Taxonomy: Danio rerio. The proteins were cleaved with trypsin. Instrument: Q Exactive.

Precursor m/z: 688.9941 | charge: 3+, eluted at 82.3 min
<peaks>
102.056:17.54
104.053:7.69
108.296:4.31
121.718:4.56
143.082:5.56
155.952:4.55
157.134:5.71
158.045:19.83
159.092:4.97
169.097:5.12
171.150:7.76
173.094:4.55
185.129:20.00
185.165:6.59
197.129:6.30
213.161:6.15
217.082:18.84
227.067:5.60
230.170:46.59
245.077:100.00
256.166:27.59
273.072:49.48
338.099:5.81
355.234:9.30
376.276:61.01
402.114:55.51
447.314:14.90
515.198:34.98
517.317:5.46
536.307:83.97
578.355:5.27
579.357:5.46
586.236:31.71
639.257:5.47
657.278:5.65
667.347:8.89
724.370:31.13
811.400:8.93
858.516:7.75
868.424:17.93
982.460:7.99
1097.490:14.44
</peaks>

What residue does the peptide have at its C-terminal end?
Residue: lysine (K).

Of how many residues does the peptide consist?
17 amino acid residues.

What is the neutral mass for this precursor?
That works out to 2063.960 Da: (m/z − 1.00728) × 3.

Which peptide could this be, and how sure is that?
#1 (ac)-DDEIAALVVDNGSGMC(cam)K(tmt) (prob. 99%)

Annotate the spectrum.
  245.077 a_2
  536.307 y_2
  376.276 y_1
  402.114 b_3
  273.072 b_2
  230.170 tag ion
  515.198 b_4
  586.236 b_5
  724.370 y_4
  256.166 IAA internal
  185.129 IA internal
  158.045 b_1
  868.424 y_6
  102.056 immonium E
  1097.490 y_8
  355.234 AALV internal
  811.400 y_5
  667.347 y_3
  982.460 y_7
  104.053 immonium M
  185.165 LV-CO internal
  213.161 LV internal
  157.134 IA-CO internal
  657.278 b_6
  143.082 AA internal
  639.257 b_6-H2O

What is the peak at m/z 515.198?
It is b_4 at m/z 515.198: the first 4 residues (DDEI), charge 1+.

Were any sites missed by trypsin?
Missed cleavages: none.

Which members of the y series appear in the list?
y1, y2, y3, y4, y5, y6, y7 and y8.